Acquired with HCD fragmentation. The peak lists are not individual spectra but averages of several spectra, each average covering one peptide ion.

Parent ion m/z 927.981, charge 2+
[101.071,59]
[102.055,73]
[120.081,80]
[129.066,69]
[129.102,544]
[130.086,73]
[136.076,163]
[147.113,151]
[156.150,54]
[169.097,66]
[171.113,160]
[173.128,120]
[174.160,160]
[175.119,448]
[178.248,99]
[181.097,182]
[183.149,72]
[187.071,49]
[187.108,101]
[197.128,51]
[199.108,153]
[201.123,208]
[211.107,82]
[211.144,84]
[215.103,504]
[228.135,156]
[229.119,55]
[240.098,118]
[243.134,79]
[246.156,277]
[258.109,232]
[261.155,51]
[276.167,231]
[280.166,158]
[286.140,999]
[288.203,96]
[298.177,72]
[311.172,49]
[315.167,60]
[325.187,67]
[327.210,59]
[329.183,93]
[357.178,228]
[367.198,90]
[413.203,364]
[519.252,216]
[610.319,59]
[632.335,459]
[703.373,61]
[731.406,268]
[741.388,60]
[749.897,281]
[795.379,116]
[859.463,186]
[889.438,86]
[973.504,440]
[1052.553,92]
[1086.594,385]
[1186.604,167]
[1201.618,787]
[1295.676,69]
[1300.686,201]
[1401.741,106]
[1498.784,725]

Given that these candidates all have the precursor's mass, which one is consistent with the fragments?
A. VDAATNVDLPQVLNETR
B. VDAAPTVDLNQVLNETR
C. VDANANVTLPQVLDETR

B fits best. Count of matched b and y ions: 11 for A, 16 for B and 4 for C.

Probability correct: 0.99
Peaks accounted for:
286.140 b3
1201.618 y10
1498.784 y13
215.103 b2
632.335 y5
175.119 y1
973.504 y8
1086.594 y9
413.203 internal-PTVD
749.897 y13 2+
731.406 y6
258.109 internal-DAA
276.167 y2
357.178 b4
519.252 y4
201.123 internal-TV
1300.686 y11
859.463 y7
181.097 internal-PT-H2O
171.113 internal-PT-CO
280.166 internal-PTV-H2O
228.135 internal-LN
199.108 internal-PT
173.128 internal-TV-CO
1401.741 y12
187.108 a2
329.183 a4
102.055 imm E
298.177 internal-PTV
169.097 internal-AP
741.388 y13-NH3 2+
101.071 imm Q
229.119 internal-DL
187.071 internal-DA